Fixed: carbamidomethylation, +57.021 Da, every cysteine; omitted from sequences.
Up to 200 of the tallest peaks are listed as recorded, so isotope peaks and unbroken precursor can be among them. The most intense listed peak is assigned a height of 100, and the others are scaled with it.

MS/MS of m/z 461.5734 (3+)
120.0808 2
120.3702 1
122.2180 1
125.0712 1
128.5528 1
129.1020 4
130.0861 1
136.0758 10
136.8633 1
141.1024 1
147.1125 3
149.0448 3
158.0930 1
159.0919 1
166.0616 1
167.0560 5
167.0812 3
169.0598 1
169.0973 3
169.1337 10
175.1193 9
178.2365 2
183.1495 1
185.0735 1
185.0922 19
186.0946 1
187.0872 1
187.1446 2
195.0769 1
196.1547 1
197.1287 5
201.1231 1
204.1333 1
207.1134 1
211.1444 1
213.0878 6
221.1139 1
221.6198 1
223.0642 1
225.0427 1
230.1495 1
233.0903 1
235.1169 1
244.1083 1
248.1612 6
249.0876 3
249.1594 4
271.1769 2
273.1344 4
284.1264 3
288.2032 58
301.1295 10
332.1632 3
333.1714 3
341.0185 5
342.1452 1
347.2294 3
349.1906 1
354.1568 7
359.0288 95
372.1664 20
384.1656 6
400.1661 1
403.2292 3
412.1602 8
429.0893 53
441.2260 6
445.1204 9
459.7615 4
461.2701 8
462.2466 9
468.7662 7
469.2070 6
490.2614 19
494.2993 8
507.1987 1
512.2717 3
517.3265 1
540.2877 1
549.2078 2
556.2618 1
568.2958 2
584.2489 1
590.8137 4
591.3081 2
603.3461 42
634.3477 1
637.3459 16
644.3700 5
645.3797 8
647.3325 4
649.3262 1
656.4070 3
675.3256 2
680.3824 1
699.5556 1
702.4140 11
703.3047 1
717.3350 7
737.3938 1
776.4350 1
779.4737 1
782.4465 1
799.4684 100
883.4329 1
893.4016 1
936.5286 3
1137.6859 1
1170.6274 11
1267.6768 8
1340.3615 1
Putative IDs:
1) DPAYHPVLSDLR	confident, 99%
Modifications: none
Elemental formula: C62H95N17O19
Calculated mass: 1381.6990 Da
Mass error: -0.5 ppm
Backbone bonds with an ion: 11 of 11
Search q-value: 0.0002
Source protein: KAT8 regulatory NSL complex subunit 1 (LOC113505753, A0A7E5WU47)
Observed mass: 1381.698 Da
Ion assignments: Y immonium at 136.08; internal-PA-28 at 141.10; y(1)-17 at 158.09; internal-PA at 169.10; internal-PV-28 at 169.13; y(1) at 175.12; a(2) at 185.09; a(2) iso1 at 186.09; b(2)-18 at 195.08; internal-PV at 197.13; internal-LS at 201.12; b(2) at 213.09; internal-HP at 235.12; y(2)-17 at 271.18; internal-YH-28 at 273.13; b(3) at 284.13; y(2) at 288.20; internal-YH at 301.13; internal-PAY at 332.16; internal-AYH at 372.17; y(3) at 403.23; y(8)-18(2+) at 459.76; y(8)(2+) at 468.77; y(4) at 490.26; internal-PVLSD at 512.27; b(5) at 584.25; y(5) at 603.35; y(11)(2+) at 634.35; y(6) at 702.41; y(7)-17 at 782.45; y(7) at 799.47; y(8) at 936.53; y(10) at 1170.63; y(11) at 1267.68

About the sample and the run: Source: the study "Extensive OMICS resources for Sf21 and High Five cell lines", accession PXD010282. The study covers Spodoptera frugiperda and Trichoplusia ni. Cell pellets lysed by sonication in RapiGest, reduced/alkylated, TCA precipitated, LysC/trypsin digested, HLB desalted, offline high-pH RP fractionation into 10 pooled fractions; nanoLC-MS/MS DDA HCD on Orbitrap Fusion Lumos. Experimental condition: strain: High Five; material: cells; extract: tryptic peptides, high pH reversed-phase prefractionated; method: MaxQuant Andromeda peak list, HCD FTMS. The proteins underwent trypsin digestion. Where isotope peaks gave a fragment's charge, it was converted to its singly charged m/z.